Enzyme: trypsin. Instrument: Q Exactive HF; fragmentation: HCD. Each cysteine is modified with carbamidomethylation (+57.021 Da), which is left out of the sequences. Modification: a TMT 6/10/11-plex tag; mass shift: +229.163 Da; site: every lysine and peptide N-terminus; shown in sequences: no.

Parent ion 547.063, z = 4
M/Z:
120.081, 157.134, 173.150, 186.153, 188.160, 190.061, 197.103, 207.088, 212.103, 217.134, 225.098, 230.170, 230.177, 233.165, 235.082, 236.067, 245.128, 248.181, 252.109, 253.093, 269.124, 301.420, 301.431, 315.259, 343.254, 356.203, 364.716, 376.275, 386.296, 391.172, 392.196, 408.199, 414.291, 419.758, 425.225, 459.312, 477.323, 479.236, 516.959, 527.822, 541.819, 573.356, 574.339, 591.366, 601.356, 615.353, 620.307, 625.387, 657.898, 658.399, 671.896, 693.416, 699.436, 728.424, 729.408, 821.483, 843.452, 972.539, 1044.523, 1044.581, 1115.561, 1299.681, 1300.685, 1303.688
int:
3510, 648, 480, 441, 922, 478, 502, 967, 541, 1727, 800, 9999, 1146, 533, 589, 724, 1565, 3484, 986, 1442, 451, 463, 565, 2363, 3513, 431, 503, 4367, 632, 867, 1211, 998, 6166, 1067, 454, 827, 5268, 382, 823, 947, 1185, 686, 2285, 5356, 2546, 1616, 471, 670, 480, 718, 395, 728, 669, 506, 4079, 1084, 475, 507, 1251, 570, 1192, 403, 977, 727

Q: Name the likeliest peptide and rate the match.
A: IAPNGRPFFIDHNTK, almost certain, 99%

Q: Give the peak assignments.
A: 120.081 = imm F, 212.103 = int PN, 217.134 = int PF-CO, 225.098 = int DH-CO, 230.170 = whole tag, 245.128 = int PF, 252.109 = int HN, 253.093 = int DH, 269.124 = int PNG, 315.259 = a1, 343.254 = b1, 356.203 = y4-NH3(2+), 364.716 = y4(2+), 376.275 = y1, 386.296 = a2, 392.196 = int PFF, 414.291 = b2, 419.758 = b6(2+), 425.225 = int PNGR, 459.312 = y2-H2O, 477.323 = y2, 541.819 = b8(2+), 573.356 = y3-H2O, 574.339 = y3-NH3, 591.366 = y3, 615.353 = b9(2+), 620.307 = int PFFID, 625.387 = b4, 671.896 = b10(2+), 728.424 = y4, 729.408 = b11(2+), 821.483 = b6-NH3, 843.452 = y5

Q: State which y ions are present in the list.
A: y1, y2, y3, y4 and y5.

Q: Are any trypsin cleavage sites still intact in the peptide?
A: No missed cleavages.

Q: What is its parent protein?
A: E3 ubiquitin-protein ligase NEDD4-like (Nedd4l, Q8CFI0), residues 536 to 550.